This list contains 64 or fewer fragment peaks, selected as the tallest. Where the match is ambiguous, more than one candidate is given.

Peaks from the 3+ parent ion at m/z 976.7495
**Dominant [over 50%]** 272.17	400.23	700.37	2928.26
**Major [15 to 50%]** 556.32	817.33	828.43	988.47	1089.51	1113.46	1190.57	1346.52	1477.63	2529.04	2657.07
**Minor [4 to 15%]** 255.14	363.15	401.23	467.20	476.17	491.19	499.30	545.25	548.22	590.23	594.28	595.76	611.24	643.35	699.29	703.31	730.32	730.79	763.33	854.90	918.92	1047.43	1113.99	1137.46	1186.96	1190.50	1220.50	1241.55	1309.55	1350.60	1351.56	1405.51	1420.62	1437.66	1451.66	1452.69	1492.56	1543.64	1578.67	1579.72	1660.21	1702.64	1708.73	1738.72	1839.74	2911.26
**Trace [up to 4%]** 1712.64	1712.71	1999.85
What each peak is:
  272.17 y2
  400.23 y3
  499.30 y4
  556.32 y5
  643.35 y6
  700.37 y7
  828.43 y8
  988.47 y9
  1089.51 y10
  545.25 y10^2
  1190.57 y11
  1350.60 y12
  1451.66 y13
  854.90 y16^2
  918.92 y18^2
  1113.46 y21^2
  590.23 b5
  703.31 b6
  1477.63 b14
  1578.67 b15
  1839.74 b17
  2529.04 b24
  2657.07 b25
  255.14 y2-NH3
  1047.43 y20-H2O^2
  1346.52 b13-H2O
  2928.26 p
Sequence: EVSNC(+57.02)INC(+57.02)DGAGSLTC(+57.02)TTC(+57.02)QGSGVQPR
Confidence: secure, 99%
Modified residues: carbamidomethylation on C5, carbamidomethylation on C8, carbamidomethylation on C16 and carbamidomethylation on C19; Formula: C112H186N38O46S4; Monoisotopic mass: 2927.2266 Da; Backbone bonds with an ion: 16 of 26; Neutral mass: 2927.227 Da; Residues the ladder does not order: E1-C5, N7-D9, G10-A11, G12-L14, P26-R27

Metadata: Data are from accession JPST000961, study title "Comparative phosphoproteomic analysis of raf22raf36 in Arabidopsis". In terms of species, the sample is from Arabidopsis thaliana. Digestion was done with trypsin. What were the spectra measured on? TripleTOF 5600.